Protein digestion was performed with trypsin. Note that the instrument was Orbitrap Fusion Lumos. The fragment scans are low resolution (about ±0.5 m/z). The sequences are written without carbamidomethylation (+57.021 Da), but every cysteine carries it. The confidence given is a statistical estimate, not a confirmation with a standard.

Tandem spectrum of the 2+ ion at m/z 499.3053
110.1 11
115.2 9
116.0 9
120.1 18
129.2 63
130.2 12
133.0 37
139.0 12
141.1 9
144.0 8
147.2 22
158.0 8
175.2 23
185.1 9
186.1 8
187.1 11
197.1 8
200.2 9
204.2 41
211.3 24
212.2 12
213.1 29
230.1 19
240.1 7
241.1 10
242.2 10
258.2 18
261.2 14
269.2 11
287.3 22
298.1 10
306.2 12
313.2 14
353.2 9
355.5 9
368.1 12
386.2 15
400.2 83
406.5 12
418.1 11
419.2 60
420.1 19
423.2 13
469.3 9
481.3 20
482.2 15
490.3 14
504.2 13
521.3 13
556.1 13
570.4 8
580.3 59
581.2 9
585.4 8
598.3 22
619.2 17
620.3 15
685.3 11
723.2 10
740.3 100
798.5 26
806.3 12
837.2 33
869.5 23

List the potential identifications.
KALEGVPVGK [0.99]

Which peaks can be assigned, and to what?
129.2: y1-H2O; 147.2: y1; 187.1: y2-NH3; 200.2: b2; 204.2: y2; 313.2: b3; 400.2: y4; 481.3: b5-H2O or y5-H2O; 490.3: p-H2O++; 580.3: b6-H2O; 581.2: b6-H2O M+1; 598.3: b6; 685.3: y7; 798.5: y8; 869.5: y9